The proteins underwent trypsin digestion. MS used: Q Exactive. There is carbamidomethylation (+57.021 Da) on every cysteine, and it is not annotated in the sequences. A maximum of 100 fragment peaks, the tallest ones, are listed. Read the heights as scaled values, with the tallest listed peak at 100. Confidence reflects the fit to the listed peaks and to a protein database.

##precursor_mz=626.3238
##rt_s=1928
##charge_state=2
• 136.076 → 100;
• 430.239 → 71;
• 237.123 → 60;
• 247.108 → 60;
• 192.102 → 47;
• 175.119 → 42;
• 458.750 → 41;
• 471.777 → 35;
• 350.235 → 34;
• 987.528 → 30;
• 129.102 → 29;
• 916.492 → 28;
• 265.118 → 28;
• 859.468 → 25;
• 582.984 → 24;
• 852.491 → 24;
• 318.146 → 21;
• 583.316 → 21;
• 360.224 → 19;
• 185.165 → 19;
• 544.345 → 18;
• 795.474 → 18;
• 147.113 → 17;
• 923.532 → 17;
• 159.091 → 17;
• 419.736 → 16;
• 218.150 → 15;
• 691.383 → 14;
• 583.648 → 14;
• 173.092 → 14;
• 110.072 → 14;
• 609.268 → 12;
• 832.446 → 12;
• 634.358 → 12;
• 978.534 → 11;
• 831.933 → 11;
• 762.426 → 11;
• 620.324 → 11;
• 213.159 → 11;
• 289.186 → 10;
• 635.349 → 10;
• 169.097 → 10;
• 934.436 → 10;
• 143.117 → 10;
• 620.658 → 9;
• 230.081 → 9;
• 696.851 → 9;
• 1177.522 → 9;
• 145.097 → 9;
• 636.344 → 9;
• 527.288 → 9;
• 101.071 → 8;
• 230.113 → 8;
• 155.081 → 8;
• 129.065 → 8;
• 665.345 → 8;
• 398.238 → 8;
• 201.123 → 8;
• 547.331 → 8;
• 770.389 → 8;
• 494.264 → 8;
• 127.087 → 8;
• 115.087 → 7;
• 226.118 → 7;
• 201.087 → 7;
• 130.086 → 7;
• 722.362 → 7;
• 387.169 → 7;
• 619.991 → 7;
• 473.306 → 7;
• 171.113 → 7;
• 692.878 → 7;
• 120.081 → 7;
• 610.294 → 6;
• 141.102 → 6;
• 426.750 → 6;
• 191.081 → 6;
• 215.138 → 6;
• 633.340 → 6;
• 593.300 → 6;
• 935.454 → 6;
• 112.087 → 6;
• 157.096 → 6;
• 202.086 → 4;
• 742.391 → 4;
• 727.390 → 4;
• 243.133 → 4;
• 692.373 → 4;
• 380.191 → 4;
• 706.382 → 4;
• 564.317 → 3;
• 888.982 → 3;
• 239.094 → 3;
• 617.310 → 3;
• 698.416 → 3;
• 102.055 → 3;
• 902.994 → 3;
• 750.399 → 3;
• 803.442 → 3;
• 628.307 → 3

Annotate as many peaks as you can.
147.113 -> y1 +K | 218.150 -> y2 +A | 289.186 -> y3 +A | 360.224 -> y4 +A | 473.306 -> y5 +L | 544.345 -> y6 +A | 691.383 -> y7 +M[+15.9949] | 859.468 -> y9 +PA | 430.239 -> y9^2+ | 916.492 -> y10 +G | 458.750 -> y10^2+ | 987.528 -> y11 +A | 494.264 -> y11^2+ | 265.118 -> b2 +YT | 129.102 -> y1-H2O | 130.086 -> y1-NH3 | 201.123 -> y2-NH3 | 698.416 -> y8-CH4SO | 795.474 -> y9-CH4SO | 398.238 -> y9-CH4SO^2+ | 852.491 -> y10-CH4SO | 426.750 -> y10-CH4SO^2+ | 923.532 -> y11-CH4SO | 247.108 -> b2-H2O | 318.146 -> b3-H2O | 237.123 -> a2 | 101.071 -> AG-CO internal | 127.087 -> GP-CO internal | 129.065 -> AG internal | 141.102 -> PA-CO internal | 145.097 -> TA-CO internal | 155.081 -> GP internal | 169.097 -> PA internal | 173.092 -> TA internal | 226.118 -> AGP internal | 230.113 -> TAG internal | 387.169 -> PAM[+15.9949]A internal | 136.076 -> immonium Y

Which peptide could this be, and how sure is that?
#1 YTAGPAM[+15.9949]ALAAAK - 0.99